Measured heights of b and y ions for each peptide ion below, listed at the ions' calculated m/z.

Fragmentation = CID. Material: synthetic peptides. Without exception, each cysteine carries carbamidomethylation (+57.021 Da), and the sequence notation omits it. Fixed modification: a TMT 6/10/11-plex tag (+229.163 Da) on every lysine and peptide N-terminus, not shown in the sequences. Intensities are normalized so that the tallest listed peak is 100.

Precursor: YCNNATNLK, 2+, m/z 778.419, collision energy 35
376.276	100	y1
393.234	56	b1
489.360	44	y2
502.290	2	y7++
553.264	34	b2
582.306	1	y8++
603.403	49	y3
667.307	36	b3
704.450	79	y4
781.350	16	b4
852.387	51	b5
889.530	45	y6
953.435	43	b6
1003.573	50	y7
1067.478	66	b7
1163.604	85	y8
1180.562	66	b8

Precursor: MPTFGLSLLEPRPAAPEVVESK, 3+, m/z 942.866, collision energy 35
361.211	11	b1
376.276	2	y1
463.308	8	y2
559.311	1	b3
592.350	4	y3
628.358	1	y10++
691.419	3	y4
706.380	3	b4
754.935	100	y12++
763.401	3	b5
786.445	6	b12++
790.487	5	y5
876.485	8	b6
906.008	3	b15++
963.517	3	b7
976.057	7	y16++
1016.583	9	y7
1019.056	7	b17++
1032.599	2	y17++
1061.109	10	y18++
1068.590	3	b18++
1076.601	3	b8
1087.620	2	y8
1118.124	3	b19++
1134.644	5	y19++
1182.645	10	b20++
1185.167	2	y20++
1189.685	6	b9
1226.161	2	b21++
1233.694	92	y21++
1255.710	10	y10
1318.728	27	b10
1508.863	5	y12

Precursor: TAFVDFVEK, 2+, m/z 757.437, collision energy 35
331.218	25	b1
376.276	53	y1
402.255	34	b2
505.318	47	y2
549.323	60	b3
604.387	27	y3
648.392	48	b4
751.455	92	y4
763.419	100	b5
866.482	64	y5
910.487	27	b6
965.551	42	y6
1009.556	30	b7
1112.619	35	y7
1138.598	33	b8
1183.656	29	y8

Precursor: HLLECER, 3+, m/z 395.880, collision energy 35
175.119	13	y1
184.118	3	b1++
232.600	3	y3++
240.660	14	b2++
297.202	32	b3++
304.162	6	y2
353.663	19	y5++
361.724	40	b4++
367.229	65	b1
410.205	9	y6++
441.739	6	b5++
464.192	40	y3
480.313	85	b2
506.260	12	b6++
593.397	100	b3
706.319	14	y5
722.440	3	b4

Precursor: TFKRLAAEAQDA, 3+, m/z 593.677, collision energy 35
205.082	7	y2
623.905	7	b7++
688.427	50	b8++
723.945	50	b9++
724.907	14	y11++
788.378	100	y8
845.488	21	b11++

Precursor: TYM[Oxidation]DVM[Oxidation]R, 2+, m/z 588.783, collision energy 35
175.119	3	y1
322.154	2	y2
331.218	5	b1
421.223	78	y3
494.281	2	b2
536.250	6	y4
641.317	3	b3
683.285	1	y5
756.344	100	b4
846.348	4	y6
855.412	14	b5
1002.447	6	b6

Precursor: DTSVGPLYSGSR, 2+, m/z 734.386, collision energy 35
319.172	3	y3
345.197	51	b1
390.206	2	y7++
406.204	11	y4
418.717	12	y8++
446.245	20	b2
533.277	51	b3
562.291	1	y11++
569.268	15	y5
632.345	52	b4
682.352	4	y6
689.367	60	b5
779.405	34	y7
786.419	7	b6
836.426	100	y8
899.504	58	b7
935.495	32	y9
1022.527	43	y10
1062.567	32	b8
1123.574	80	y11
1149.599	11	b9
1206.620	6	b10
1293.652	13	b11

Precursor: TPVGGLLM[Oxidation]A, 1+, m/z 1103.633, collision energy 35
331.218	6	b1
527.339	20	b3
577.301	4	y6
584.361	10	b4
641.382	15	b5
754.466	57	b6
773.423	85	y8
867.550	100	b7
1014.586	49	b8

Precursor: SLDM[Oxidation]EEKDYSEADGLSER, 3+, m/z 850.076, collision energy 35
317.202	3	b1
374.185	2	y7++
391.194	3	y3
430.286	4	b2
504.278	2	y4
545.313	42	b3
561.299	99	y5
654.349	3	b7++
676.326	4	y6
711.863	52	b8++
747.363	14	y7
793.395	8	b9++
799.897	37	y12++
821.391	6	b5
836.911	3	b10++
864.418	14	y13++
876.406	4	y8
901.432	13	b11++
928.939	2	y14++
936.951	5	b12++
950.434	6	b6
963.438	37	y9
994.464	100	b13++
1002.457	31	y15++
1022.975	6	b14++
1059.970	4	y16++
1079.517	8	b15++
1116.512	2	y17++
1123.033	2	b16++
1126.501	34	y10
1187.554	17	b17++
1241.528	4	y11

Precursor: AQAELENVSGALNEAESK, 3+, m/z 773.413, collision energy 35
301.207	8	b1
376.276	100	y1
429.266	4	b2
463.308	52	y2
500.303	6	b3
510.282	6	y7++
545.801	8	y8++
574.311	13	y9++
592.350	38	y3
617.827	19	y10++
629.346	12	b4
663.387	38	y4
667.362	10	y11++
724.383	19	y12++
742.430	37	b5
788.904	4	y13++
792.430	17	y5
845.446	6	y14++
871.472	19	b6
906.473	35	y6
909.968	2	y15++
945.486	4	y16++
985.515	23	b7
1009.516	8	y17++
1019.557	12	y7
1084.584	37	b8
1090.594	4	y8
1147.616	6	y9
1171.616	25	b9
1228.637	6	b10
1234.648	6	y10
1299.674	12	b11
1412.758	12	b12

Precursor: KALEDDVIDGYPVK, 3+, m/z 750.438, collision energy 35
286.702	6	y3++
329.736	4	b2++
376.276	23	y1
386.278	4	b3++
450.800	3	b4++
475.344	6	y2
508.313	19	b5++
560.334	1	y8++
565.827	54	b6++
572.397	82	y3
587.428	5	b1
615.361	36	b7++
617.848	3	y9++
658.465	4	b2
671.903	36	b8++
675.361	5	y10++
729.416	100	b9++
735.460	14	y4
739.882	2	y11++
757.927	37	b10++
771.549	3	b3
792.482	21	y5
796.424	4	y12++
831.943	8	y13++
839.459	87	b11++
887.985	6	b12++
900.592	3	b4
907.509	15	y6
937.519	10	b13++
1015.619	2	b5
1020.593	6	y7
1119.661	3	y8
1130.646	2	b6
1229.714	2	b7
1234.688	3	y9
1342.798	4	b8

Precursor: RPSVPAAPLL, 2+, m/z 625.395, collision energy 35
245.186	3	y2
342.239	27	y3
383.742	2	b5++
386.271	7	b1
413.276	5	y4
419.261	12	b6++
454.779	21	b7++
503.306	33	b8++
559.848	100	b9++
570.356	6	b3
581.366	12	y6
669.424	17	b4
680.434	1	y7
837.514	12	b6
864.519	4	y9
908.552	81	b7
1118.688	2	b9

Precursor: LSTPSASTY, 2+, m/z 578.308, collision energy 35
182.081	13	y1
283.129	53	y2
370.161	27	y3
441.198	7	y4
528.230	27	y5
531.334	73	b3
625.283	73	y6
715.419	20	b5
726.330	13	y7
786.456	100	b6
873.488	93	b7
974.536	27	b8

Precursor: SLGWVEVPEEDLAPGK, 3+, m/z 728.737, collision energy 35
265.679	3	y3++
301.197	1	y4++
376.276	5	y1
433.297	3	y2
530.350	100	y3
592.822	8	y9++
601.387	13	y4
642.356	1	y10++
673.387	4	b4
706.877	1	y11++
714.471	7	y5
772.456	3	b5
829.498	63	y6
901.498	5	b6
1000.567	35	b7
1184.636	2	y9
1470.731	1	b11